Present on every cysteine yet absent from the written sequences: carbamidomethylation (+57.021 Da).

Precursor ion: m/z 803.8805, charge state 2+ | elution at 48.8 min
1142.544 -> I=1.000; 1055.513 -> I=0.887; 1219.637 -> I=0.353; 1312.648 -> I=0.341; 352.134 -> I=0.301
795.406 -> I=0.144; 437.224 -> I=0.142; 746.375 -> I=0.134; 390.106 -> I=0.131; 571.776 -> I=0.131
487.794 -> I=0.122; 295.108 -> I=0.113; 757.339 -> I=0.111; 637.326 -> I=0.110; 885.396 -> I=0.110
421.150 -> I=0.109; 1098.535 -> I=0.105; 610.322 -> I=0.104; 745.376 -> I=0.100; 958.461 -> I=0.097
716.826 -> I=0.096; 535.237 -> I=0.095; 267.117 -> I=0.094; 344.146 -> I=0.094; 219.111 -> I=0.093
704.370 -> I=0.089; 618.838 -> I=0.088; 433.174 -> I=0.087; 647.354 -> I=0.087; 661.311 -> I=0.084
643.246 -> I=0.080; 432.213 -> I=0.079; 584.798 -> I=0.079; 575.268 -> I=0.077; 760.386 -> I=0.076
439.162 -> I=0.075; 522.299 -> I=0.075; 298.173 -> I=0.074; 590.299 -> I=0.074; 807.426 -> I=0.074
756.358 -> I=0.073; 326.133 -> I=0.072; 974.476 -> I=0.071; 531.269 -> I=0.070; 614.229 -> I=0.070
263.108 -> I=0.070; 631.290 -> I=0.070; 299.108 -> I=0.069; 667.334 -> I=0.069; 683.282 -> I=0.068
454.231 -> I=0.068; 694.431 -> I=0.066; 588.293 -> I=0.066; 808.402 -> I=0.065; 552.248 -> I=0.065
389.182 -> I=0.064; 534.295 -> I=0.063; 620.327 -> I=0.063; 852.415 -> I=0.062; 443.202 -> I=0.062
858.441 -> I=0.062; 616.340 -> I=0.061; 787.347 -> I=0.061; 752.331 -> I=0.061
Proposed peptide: YMGISPYGTDAYLR
Match confidence: 99%
Monoisotopic mass: 1605.7497 Da
Error: -2.0 ppm
Intensity explained: 43%
Backbone bonds with an ion: 7 of 13
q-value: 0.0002
Measured neutral mass: 1605.746 Da
Assigned peaks: y4 (522.30) | y5 (637.33) | y8 (958.46) | y9 (1055.51) | y10 (1142.54) | y10++ (571.78) | y12 (1312.65) | b2 (295.11) | b3 (352.13) | b5 (552.25) | b6-H2O (631.29) | a2 (267.12) | internal-ISP (298.17) | internal-MGIS (389.18)

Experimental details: Species of origin: Arabidopsis thaliana. GS-tagged KNL2 was affinity-purified on IgG magnetic beads from PSB-D cell extracts, separated by SDS-PAGE, and the gel lanes were sliced and digested in-gel with trypsin. Peptides were run on a C18 nanoLC coupled to a maXis plus UHR-QTOF with DDA and CID. Conditions of this sample: extract: IgG bead affinity purification, in-gel tryptic digest. Protease for the digest: trypsin. Data were collected on maXis.